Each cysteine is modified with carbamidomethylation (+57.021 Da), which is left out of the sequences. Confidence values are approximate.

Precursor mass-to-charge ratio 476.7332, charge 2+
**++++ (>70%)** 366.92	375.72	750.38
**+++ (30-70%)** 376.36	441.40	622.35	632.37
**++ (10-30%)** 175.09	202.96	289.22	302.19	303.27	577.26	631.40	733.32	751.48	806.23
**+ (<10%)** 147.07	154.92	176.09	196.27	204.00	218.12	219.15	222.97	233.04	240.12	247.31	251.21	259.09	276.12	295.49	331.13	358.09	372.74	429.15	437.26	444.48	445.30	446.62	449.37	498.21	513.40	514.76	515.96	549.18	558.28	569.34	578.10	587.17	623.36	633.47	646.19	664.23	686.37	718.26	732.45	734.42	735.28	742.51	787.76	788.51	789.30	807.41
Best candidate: AMQM(ox)VSAAK
Reliability: secure
Formula: C38H69N11O13S2
Monoisotopic mass: 951.4518 Da
Precursor mass error: +0.1 ppm
Matched intensity: 62%
Protein match: ATP synthase gamma chain (atpG, P37810)
Position in protein: 23-31
Organism: Bacillus subtilis
Precursor neutral mass: 951.452 Da
Stretches of unproven order: M4-V5
Explained peaks:
y1 +K: 147.07
y2 +A: 218.12
y3 +A: 289.22
y4 +S: 376.36
y6 +M(ox)V: 622.35
y7 +Q: 750.38
y7^2: 375.72
y8^2 +M: 441.40
b2 +AM: 202.96
b3 +Q: 331.13
b5 +M(ox)V: 577.26
b6 +S: 664.23
b7 +A: 735.28
b8 +A: 806.23
y7-18: 732.45
y7-17: 733.32
b6-18: 646.19
b7-17: 718.26
a2: 175.09
b5 iso1: 578.10
y6 iso1: 623.36
y7-17 iso1: 734.42
y7 iso1: 751.48
b8 iso1: 807.41

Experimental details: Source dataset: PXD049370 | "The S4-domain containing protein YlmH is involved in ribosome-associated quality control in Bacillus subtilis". The sample material stems from Bacillus subtilis subsp. subtilis str. 168. The sample: strain: 168; material: cells; medium: LB; extract: anti-FLAG affinity pull-down, in-gel tryptic digest. The digest was prepared with trypsin. Acquisition instrument: Q Exactive Plus. Expect fragment mass errors of up to 0.5 m/z.